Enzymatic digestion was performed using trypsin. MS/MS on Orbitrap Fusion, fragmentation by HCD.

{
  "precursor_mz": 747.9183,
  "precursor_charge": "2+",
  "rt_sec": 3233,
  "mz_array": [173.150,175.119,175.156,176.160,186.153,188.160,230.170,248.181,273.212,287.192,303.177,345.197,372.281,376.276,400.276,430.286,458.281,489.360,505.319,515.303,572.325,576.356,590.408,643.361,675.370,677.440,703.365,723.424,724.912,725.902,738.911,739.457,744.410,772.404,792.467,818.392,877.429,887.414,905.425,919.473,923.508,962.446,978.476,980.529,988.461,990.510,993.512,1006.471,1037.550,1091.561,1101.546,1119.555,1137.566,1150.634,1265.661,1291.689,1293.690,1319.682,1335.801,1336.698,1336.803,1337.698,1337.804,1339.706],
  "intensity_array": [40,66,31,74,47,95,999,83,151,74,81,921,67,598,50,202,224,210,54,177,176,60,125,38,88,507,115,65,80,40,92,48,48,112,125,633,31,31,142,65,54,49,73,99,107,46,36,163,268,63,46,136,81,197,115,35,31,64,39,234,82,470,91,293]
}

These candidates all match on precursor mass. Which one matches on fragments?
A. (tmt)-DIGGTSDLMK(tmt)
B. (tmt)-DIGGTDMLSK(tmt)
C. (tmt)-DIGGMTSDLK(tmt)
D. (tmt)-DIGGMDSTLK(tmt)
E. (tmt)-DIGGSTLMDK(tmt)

(tmt)-DIGGMDSTLK(tmt), option D.

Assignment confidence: firm
Assignments:
230.170: tag ion
345.197: b(1)
376.276: y(1)
430.286: a(2)
458.281: b(2)
489.360: y(2)
515.303: b(3)
572.325: b(4)
590.408: y(3)
675.370: a(5)
677.440: y(4)
703.365: b(5)
738.911: prec-H2O^2+
792.467: y(5)
818.392: b(6)
877.429: a(7)
887.414: b(7)-H2O
905.425: b(7)
923.508: y(6)
978.476: a(8)
980.529: y(7)
988.461: b(8)-H2O
1006.471: b(8)
1037.550: y(8)
1091.561: a(9)
1101.546: b(9)-H2O
1119.555: b(9)
1150.634: y(9)